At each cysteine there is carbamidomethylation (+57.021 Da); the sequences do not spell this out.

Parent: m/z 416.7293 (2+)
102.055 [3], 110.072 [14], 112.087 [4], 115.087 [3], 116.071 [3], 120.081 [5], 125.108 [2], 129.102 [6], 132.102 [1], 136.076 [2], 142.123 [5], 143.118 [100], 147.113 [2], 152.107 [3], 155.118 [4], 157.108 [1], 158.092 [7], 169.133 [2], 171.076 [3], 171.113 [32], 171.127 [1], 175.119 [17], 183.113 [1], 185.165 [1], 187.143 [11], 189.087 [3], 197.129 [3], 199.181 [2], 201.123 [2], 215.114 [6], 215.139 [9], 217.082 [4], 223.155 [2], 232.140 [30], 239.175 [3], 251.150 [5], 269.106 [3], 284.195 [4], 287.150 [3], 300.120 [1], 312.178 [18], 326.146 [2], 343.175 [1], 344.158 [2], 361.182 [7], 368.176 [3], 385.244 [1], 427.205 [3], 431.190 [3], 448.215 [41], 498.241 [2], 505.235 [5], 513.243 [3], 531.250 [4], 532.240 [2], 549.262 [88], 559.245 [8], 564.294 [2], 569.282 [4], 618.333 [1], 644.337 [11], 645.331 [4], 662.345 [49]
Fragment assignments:
ion	m/z
y1	175.12
y2	232.14
y3	361.18
y4	448.22
y5	549.26
y6	662.35
b2	171.11
b3	284.20
b4	385.24
y1-H2O	157.11
y1-NH3	158.09
y2-NH3	215.11
y3-H2O	343.18
y3-NH3	344.16
y4-NH3	431.19
y5-H2O	531.25
y5-NH3	532.24
y6-H2O	644.34
a2	143.12
int(TS-H2O)	171.08
int(LT-CO)	187.14
int(TS)	189.09
int(LT-H2O)	197.13
int(LT)	215.14
int(SE)	217.08
immonium E	102.06
immonium R-NH3	112.09
Peptide candidates:
1. GLLTSEGR, probability 99%
Elemental formula: C34H61N11O13 | Theoretical neutral mass: 831.4450 Da | Mass error: -1.2 ppm | Backbone bonds with an ion: 6 of 7 | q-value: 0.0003 | Observed mass: 831.444 Da | Order taken from the database: G1-L2

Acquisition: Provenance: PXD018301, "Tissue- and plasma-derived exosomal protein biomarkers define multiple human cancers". The study covers Homo sapiens and Mus musculus. Experimental condition: strain: Pan02 (pancreatic cancer cell line); material: exosomes from cell culture supernatant; extract: sequential ultracentrifugation, tryptic digest. Cleaved with trypsin. MS/MS fragmentation: HCD.